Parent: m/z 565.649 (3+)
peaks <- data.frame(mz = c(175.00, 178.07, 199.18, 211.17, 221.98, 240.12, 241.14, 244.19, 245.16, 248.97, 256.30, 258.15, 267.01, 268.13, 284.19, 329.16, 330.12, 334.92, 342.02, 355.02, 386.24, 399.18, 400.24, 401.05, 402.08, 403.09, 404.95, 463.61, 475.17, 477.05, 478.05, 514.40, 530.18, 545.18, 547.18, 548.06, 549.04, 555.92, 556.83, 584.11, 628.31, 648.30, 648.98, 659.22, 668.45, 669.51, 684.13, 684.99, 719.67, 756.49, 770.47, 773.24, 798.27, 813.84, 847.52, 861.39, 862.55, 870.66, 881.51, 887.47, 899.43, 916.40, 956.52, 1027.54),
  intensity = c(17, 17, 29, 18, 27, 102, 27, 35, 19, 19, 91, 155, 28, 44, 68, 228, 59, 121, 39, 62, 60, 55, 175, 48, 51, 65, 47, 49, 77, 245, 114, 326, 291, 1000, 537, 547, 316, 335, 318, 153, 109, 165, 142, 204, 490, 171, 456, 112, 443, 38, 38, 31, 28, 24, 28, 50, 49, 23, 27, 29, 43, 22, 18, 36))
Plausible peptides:
#1 (fo)-TQAAELQEKPLTPLK (0.65)
#2 T(fo)QAAELQEKPLTPLK (0.20)
Organism: Saccharomyces cerevisiae
Neutral mass: 1693.925 Da
Matched peaks, taking the likeliest candidate: [(668.45, "y6+"), (334.92, "y6++"), (584.11, "y10++"), (648.30, "y11++ +E"), (684.13, "y12++ +A"), (719.67, "y13++ +A"), (258.15, "b2+ +(fo)-TQ"), (329.16, "b3+ +A"), (400.24, "b4+ +A"), (770.47, "b7+ +ELQ"), (899.43, "b8+ +E"), (1027.54, "b9+ +K"), (514.40, "b9++"), (240.12, "b2-H2O+"), (881.51, "b8-H2O+"), (401.05, "b4+ isotope"), (669.51, "y6+ isotope")]

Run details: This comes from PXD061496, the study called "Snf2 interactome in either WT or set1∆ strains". Taxon: Saccharomyces cerevisiae. The sample: material: Snf2-GFP affinity purification; extract: GFP nanobody pull-down, in-gel trypsin digest. Cleaved with trypsin. Tandem mass spectra were obtained on Orbitrap Fusion. MS2 resolution: low (0.5 m/z tolerance).